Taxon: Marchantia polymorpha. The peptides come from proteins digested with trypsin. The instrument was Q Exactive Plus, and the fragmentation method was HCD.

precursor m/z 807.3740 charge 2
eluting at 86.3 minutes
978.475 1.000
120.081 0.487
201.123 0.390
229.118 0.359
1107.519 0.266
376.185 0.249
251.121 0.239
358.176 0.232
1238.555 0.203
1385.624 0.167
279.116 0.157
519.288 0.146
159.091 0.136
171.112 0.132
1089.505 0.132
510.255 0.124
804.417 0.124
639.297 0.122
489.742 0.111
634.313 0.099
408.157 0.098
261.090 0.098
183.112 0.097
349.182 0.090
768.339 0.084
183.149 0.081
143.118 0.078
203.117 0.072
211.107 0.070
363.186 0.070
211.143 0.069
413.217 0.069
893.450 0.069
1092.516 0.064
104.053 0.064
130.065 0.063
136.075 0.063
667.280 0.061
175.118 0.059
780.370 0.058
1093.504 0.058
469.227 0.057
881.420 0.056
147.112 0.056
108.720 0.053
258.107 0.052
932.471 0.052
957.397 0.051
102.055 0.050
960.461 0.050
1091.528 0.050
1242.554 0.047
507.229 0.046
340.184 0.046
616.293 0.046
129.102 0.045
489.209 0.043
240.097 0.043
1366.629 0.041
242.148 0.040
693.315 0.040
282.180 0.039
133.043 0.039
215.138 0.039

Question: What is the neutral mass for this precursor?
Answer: Using (m/z − 1.00728) × 2, the mass is 1612.733 Da.

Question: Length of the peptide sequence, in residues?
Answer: It has 13 residues.

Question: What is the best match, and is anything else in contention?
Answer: EVFMQ(deam)PLEEFSEK
Match probability: 99%

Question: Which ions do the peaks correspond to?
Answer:
147.112,y1
363.186,y3
510.255,y4
639.297,y5
768.339,y6
881.420,y7
978.475,y8
489.742,y8++
1107.519,y9
1238.555,y10
1385.624,y11
693.315,y11++
229.118,b2
376.185,b3
507.229,b4
129.102,y1-H2O
960.461,y8-H2O
1089.505,y9-H2O
211.107,b2-H2O
358.176,b3-H2O
102.055,a1
201.123,a2
183.149,internal PL-CO
211.143,internal PL
251.121,internal FM-CO
261.090,internal MQ(deam)
279.116,internal FM
340.184,internal Q(deam)PL
408.157,internal FMQ(deam)
469.227,internal Q(deam)PLE
616.293,internal PLEEF
104.053,immonium M
120.081,immonium F